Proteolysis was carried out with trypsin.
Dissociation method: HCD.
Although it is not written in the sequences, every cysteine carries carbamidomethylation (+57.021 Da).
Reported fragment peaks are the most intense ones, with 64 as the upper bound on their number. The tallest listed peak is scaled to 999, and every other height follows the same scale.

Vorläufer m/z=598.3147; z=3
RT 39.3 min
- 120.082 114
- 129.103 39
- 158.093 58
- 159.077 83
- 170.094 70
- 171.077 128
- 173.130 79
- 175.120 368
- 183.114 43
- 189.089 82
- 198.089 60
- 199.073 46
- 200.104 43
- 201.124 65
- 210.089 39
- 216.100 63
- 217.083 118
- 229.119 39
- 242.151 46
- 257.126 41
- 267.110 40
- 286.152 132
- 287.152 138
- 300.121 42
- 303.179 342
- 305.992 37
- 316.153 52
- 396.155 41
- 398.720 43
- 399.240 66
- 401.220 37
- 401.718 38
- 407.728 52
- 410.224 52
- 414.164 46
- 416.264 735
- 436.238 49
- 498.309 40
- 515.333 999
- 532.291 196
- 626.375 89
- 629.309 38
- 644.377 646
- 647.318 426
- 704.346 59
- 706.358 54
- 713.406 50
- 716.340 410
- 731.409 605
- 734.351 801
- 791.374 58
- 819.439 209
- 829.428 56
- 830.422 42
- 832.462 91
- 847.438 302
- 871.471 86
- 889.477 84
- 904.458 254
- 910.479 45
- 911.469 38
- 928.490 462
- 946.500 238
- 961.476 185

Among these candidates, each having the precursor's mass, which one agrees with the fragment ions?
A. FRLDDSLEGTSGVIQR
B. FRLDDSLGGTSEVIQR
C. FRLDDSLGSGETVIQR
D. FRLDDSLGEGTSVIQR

Which one? B, FRLDDSLGGTSEVIQR.

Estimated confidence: near certain
Identified fragments: immonium F (120.082); y1-NH3 (158.093); int GT (159.077); int TS-H2O (171.077); int SL-CO (173.130); y1 (175.120); int SL-H2O (183.114); int TS (189.089); int GGT-H2O (198.089); int SE-H2O (199.073); int SL (201.124); int GGT (216.100); int SE (217.083); int LD (229.119); int IQ (242.151); y2-NH3 (286.152); b2-NH3 (287.152); y2 (303.179); int DSL (316.153); y3-NH3 (399.240); y7-H2O++ (407.728); y3 (416.264); y8-H2O++ (436.238); y4-NH3 (498.309); y4 (515.333); b4 (532.291); b5-H2O (629.309); y5 (644.377); b5 (647.318); a6 (706.358); y6-H2O (713.406); b6-H2O (716.340); y6 (731.409); b6 (734.351); a7 (819.439); b7-H2O (829.428); y7 (832.462); b7 (847.438); y8-H2O (871.471); y8 (889.477); b8 (904.458); y9-H2O (928.490); y9 (946.500); b9 (961.476)